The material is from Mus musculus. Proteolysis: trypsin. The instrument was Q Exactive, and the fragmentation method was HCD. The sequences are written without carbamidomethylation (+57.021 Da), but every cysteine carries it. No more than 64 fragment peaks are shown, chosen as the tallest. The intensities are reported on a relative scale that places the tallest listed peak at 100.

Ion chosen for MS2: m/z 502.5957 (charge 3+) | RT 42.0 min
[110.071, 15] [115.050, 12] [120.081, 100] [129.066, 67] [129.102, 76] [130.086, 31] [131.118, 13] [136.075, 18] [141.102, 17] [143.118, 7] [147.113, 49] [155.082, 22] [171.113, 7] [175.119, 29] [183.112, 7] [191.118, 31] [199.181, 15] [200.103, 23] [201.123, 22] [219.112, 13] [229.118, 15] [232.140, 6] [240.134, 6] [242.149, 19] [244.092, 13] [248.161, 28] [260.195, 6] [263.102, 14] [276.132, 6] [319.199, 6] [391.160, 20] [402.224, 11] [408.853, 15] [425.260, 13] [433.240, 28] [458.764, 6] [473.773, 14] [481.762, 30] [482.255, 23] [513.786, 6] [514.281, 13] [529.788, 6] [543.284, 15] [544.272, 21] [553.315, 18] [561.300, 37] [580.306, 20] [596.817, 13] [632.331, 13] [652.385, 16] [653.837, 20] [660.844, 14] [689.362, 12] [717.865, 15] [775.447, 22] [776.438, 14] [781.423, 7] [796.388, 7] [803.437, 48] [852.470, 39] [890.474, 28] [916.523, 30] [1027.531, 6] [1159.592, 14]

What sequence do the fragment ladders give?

The precursor's neutral mass is 1504.765 Da, given m/z 502.5957 and charge 3+.

y ladder, starting at 19.018 for water plus a proton, read from the C-terminus:
y1 147.113: +128.095 = K
y2 248.161: +101.048 = T
y3 319.199: +71.038 = A
y4 433.240: +114.041 = N
y5 561.300: +128.060 = Q
y(n) 803.437: +242.137 = perhaps E + L/I, or K + N (order unknown)
y(n) 916.523: +113.086 = L/I
Interval from the last y ion to the full peptide (MH+): 589.25 = a gap of unknown composition

b series, N-terminal residue first, counted from a proton (1.007):
b(n) 129.066: +128.059 = perhaps Q, or A + G (order unknown)
b(n) 200.103: +71.037 = A

Joining the ladders at b 200.103 and y 916.523: 390.15 = a gap of unknown composition

Putting the steps together: [gap 128.059]A[gap 390.15]L[gap 242.137]QNATK. This is not a full sequence. Read L as L or I.

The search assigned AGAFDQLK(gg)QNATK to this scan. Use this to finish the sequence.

AG accounts for the 128.059 gap (calc. 128.059).
FDQ accounts for the 390.15 gap (calc. 390.154).
K(gg) accounts for the 242.137 gap (calc. 242.138).
Its calculated mass is 1504.763 Da, and the precursor gives 1504.765.

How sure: confident, 99%
Annotation: 147.11 y1, 248.16 y2, 319.20 y3, 433.24 y4, 561.30 y5, 803.44 y6, 402.22 y6^2+, 916.52 y7, 458.76 y7^2+, 580.31 y9^2+, 653.84 y10^2+, 689.36 y11^2+, 717.87 y12^2+, 129.07 b2, 200.10 b3, 129.10 y1-H2O, 130.09 y1-NH3, 543.28 y5-H2O, 544.27 y5-NH3, 513.79 y8-H2O^2+, 514.28 y8-NH3^2+, 191.12 int. AF-CO, 219.11 int. AF, 242.15 int. QL, 244.09 int. DQ, 263.10 int. FD, 276.13 int. GAF, 391.16 int. FDQ, 120.08 immonium F